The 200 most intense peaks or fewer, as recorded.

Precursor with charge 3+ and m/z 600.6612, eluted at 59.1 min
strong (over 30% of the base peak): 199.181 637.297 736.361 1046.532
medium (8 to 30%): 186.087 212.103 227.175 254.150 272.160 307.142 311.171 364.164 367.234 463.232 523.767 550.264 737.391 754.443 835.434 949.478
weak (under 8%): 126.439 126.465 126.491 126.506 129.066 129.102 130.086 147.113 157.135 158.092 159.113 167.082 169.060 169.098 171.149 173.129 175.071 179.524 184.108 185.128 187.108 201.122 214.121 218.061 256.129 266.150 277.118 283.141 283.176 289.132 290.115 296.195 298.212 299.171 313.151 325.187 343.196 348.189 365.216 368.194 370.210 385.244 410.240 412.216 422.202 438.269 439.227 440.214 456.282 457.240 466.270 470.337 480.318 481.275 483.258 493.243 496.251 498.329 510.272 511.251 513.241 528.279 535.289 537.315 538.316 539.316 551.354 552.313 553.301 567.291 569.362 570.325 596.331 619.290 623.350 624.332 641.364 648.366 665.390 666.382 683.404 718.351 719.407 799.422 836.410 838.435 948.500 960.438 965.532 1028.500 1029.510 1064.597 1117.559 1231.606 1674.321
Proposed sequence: ILASIANAPNVVSSVGC(cam)K (99%)
PTMs: carbamidomethylation on C17 | Mass error: +0.4 ppm | Explained intensity: 81% | Bond coverage: 16 of 17 | Protein's organism: Sordaria macrospora | Order not shown by the fragments: none
Marked peaks:
mz,ion
129.102,y1-H2O
130.086,y1-NH3
147.113,y1
157.135,int(LA-CO)
158.092,int(AN-CO)
159.113,int(VS-CO)
169.098,int(AP)
173.129,int(SI-CO)
175.071,int(SS)
184.108,int(PN-CO)
185.128,int(LA)
186.087,int(AN)
187.108,int(VS)
199.181,a2
201.122,int(SI)
212.103,int(PN)
227.175,b2
254.150,int(LAS-H2O)
272.160,int(LAS)
283.141,int(NAP)
289.132,y2-H2O
290.115,y2-NH3
298.212,b3
299.171,int(IAN)
307.142,y2
311.171,int(PNV)
343.196,int(ASIA)
364.164,y3
367.234,b4-H2O
370.210,int(IANA)
385.244,b4
410.240,int(PNVV)
463.232,y4
480.318,b5-H2O
498.329,b5
523.767,y10^2
550.264,y5
551.354,b6-H2O
569.362,b6
619.290,y6-H2O
637.297,y6
665.390,b7-H2O
666.382,b7-NH3
683.404,b7
718.351,y7-H2O
736.361,y7
754.443,b8
835.434,y8
948.500,b10-NH3
949.478,y9
965.532,b10
1029.510,y10-NH3
1046.532,y10
1064.597,b11
1117.559,y11
1231.606,y12

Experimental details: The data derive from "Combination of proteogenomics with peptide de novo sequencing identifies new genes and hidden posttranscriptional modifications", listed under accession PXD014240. The biological material was derived from Sordaria macrospora. Experimental condition: strain: R19027 (wild type); genotype: wild type; genome: PRJNA391581; material: mycelium; time: 7 days; medium: BMM liquid medium; method: trypsin digestion, pH 8. Proteolysis: trypsin.